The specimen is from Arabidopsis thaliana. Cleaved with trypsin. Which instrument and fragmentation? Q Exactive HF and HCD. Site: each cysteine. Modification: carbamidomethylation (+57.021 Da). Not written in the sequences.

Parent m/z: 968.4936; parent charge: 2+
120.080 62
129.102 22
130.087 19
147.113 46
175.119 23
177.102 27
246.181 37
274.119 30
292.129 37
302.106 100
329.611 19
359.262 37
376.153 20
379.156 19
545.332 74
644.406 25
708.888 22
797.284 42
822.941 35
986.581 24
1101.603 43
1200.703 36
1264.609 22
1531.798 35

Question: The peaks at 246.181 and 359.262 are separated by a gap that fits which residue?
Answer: The step is 113.081; leucine or isoleucine (L/I) has residue mass 113.084 and matches it.

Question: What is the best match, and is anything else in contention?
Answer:
1) GFSIDDTVDKDVVGELVK (90%)

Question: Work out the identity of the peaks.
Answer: 120.080 imm F | 129.102 y1-H2O | 130.087 y1-NH3 | 147.113 y1 | 177.102 a2 | 246.181 y2 | 274.119 b3-H2O | 292.129 b3 | 359.262 y3 | 545.332 y5 | 644.406 y6 | 708.888 y13²⁺ | 822.941 y15²⁺ | 986.581 y9 | 1101.603 y10 | 1200.703 y11 | 1531.798 y14

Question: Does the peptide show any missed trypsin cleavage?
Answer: No cut occurred after K10, so the count is 1.

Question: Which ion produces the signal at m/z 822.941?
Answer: Ion: y15²⁺. m/z: 822.941. Corresponds to the last 15 residues (IDDTVDKDVVGELVK), charge 2+.